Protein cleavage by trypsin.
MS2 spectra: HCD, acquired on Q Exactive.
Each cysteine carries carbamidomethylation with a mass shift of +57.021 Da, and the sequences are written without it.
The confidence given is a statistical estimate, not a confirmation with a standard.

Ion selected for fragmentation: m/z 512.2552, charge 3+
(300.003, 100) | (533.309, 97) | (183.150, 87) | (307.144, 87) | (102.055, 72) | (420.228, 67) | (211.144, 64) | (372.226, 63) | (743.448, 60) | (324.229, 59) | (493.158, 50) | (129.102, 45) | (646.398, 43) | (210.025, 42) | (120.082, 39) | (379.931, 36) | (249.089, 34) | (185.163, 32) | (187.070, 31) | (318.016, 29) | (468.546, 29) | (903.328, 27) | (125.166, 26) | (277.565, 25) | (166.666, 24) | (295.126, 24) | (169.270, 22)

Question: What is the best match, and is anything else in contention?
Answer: M(+15.99)TDEIGEPILLCK
Assignment confidence: confident

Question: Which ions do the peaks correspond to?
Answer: 102.055 [immonium E]; 129.102 [y1-18]; 249.089 [b2]; 307.144 [y2]; 324.229 [PIL internal]; 372.226 [y6(2+)]; 420.228 [y3]; 493.158 [b4]; 533.309 [y4]; 646.398 [y5]; 743.448 [y6]

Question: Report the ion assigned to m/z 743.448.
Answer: The ion y6 gives the peak at m/z 743.448; it corresponds to the last 6 residues (PILLCK), charge 1+.

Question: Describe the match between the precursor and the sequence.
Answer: The calculated value is m/z 512.2546, and the resulting error is +1.2 ppm.

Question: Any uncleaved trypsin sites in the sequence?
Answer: No missed cleavages.

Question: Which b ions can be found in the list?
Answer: b2 and b4.